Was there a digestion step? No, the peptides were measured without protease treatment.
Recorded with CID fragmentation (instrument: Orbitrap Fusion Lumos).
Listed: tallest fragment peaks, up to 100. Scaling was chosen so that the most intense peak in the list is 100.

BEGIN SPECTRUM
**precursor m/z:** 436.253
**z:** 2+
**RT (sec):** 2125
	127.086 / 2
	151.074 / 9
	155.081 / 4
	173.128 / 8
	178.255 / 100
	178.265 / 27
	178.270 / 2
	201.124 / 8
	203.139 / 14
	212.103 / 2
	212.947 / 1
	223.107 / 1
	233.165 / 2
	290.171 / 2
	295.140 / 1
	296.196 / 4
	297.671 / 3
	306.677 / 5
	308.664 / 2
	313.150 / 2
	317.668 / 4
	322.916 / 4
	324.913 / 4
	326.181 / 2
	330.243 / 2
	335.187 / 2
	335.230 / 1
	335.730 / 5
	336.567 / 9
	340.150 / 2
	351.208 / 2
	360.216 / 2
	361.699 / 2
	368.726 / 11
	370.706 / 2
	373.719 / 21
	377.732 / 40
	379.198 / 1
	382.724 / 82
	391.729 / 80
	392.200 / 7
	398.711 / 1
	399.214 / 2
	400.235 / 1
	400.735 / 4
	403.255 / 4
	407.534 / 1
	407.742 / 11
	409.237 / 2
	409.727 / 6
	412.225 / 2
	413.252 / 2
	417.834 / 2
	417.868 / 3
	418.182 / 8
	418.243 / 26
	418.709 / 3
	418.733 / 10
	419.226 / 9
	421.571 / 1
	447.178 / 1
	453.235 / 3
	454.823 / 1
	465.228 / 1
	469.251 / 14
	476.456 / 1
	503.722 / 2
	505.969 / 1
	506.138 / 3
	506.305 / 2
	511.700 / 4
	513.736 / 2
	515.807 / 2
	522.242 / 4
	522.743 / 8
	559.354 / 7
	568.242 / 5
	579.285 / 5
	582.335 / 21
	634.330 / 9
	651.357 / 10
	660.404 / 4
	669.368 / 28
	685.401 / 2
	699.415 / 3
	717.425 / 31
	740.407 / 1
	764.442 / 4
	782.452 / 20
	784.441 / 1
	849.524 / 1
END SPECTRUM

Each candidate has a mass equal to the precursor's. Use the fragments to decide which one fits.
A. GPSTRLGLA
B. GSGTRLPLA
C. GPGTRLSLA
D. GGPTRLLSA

Candidate C, GPGTRLSLA. The number of matched b and y ions is 9 for A, 6 for B, 16 for C and 11 for D.

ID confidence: 99%
Labelled peaks:
mz,ion
127.086,a2
155.081,b2
173.128,internal LS-CO
201.124,internal LS
203.139,y2
212.103,b3
290.171,y3
295.140,b4-H2O
313.150,b4
326.181,b7-H2O++
335.187,b7++
382.724,b8-H2O++
391.729,b8++
403.255,y4
407.742,y8++
469.251,b5
559.354,y5
582.335,b6
651.357,b7-H2O
660.404,y6
669.368,b7
699.415,y7-H2O
717.425,y7
764.442,b8-H2O
782.452,b8